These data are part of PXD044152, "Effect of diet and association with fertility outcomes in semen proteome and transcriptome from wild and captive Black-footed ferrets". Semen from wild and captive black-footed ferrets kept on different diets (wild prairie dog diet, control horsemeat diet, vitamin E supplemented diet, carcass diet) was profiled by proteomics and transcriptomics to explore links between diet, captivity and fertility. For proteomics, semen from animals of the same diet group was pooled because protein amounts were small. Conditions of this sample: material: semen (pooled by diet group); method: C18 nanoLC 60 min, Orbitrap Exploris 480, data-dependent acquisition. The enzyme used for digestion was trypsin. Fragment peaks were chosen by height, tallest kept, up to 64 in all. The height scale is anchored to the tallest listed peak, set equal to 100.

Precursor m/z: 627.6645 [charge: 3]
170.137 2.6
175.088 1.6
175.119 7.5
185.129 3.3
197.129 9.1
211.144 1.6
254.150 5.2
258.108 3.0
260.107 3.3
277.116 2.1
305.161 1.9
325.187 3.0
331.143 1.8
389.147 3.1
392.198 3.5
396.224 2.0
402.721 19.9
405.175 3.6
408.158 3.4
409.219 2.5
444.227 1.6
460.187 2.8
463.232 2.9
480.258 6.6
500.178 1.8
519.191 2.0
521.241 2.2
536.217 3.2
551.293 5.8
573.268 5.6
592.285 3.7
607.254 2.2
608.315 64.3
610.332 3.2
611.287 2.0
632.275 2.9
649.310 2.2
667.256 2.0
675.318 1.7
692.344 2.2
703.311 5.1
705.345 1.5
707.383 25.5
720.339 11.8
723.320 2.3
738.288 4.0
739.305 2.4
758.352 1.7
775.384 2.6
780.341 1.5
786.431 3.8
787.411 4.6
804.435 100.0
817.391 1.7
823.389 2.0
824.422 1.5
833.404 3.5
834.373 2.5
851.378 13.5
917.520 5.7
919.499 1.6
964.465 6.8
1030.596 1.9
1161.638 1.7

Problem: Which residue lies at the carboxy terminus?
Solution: That is arginine (R).

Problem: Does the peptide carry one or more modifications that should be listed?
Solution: Negative.

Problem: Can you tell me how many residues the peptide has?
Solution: 17 residues long.

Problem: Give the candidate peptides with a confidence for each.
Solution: LAMQEFMILPVGAASFR (0.99)

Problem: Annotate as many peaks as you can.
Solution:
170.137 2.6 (n/a)
175.088 1.6 (n/a)
175.119 7.5 (y1+)
185.129 3.3 (b2+)
197.129 9.1 (internal-PV)
211.144 1.6 (internal-LP)
254.150 5.2 (internal-PVG)
258.108 3.0 (internal-QE)
260.107 3.3 (internal-MQ)
277.116 2.1 (internal-EF)
305.161 1.9 (y2-NH3+)
325.187 3.0 (internal-PVGA)
331.143 1.8 (internal-AMQ)
389.147 3.1 (internal-MQE)
392.198 3.5 (internal-FMI)
396.224 2.0 (internal-PVGAA)
402.721 19.9 (y8++)
405.175 3.6 (internal-QEF)
408.158 3.4 (internal-EFM)
409.219 2.5 (y3+)
444.227 1.6 (b4+)
460.187 2.8 (internal-AMQE)
463.232 2.9 (y4-NH3+)
480.258 6.6 (y4+)
500.178 1.8 (n/a)
519.191 2.0 (n/a)
521.241 2.2 (internal-EFMI)
536.217 3.2 (internal-MQEF)
551.293 5.8 (y5+)
573.268 5.6 (b5+)
592.285 3.7 (n/a)
607.254 2.2 (n/a)
608.315 64.3 (y6+)
610.332 3.2 (n/a)
611.287 2.0 (n/a)
632.275 2.9 (n/a)
649.310 2.2 (n/a)
667.256 2.0 (n/a)
675.318 1.7 (n/a)
692.344 2.2 (a6+)
703.311 5.1 (b6-NH3+)
705.345 1.5 (n/a)
707.383 25.5 (y7+)
720.339 11.8 (b6+)
723.320 2.3 (n/a)
738.288 4.0 (n/a)
739.305 2.4 (n/a)
758.352 1.7 (n/a)
775.384 2.6 (n/a)
780.341 1.5 (n/a)
786.431 3.8 (y8-H2O+)
787.411 4.6 (y8-NH3+)
804.435 100.0 (y8+)
817.391 1.7 (n/a)
823.389 2.0 (a7+)
824.422 1.5 (n/a)
833.404 3.5 (n/a)
834.373 2.5 (n/a)
851.378 13.5 (b7+)
917.520 5.7 (y9+)
919.499 1.6 (n/a)
964.465 6.8 (b8+)
1030.596 1.9 (y10+)
1161.638 1.7 (y11+)

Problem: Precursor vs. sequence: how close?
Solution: Against the calculated m/z of 627.6636, the error is +1.5 ppm.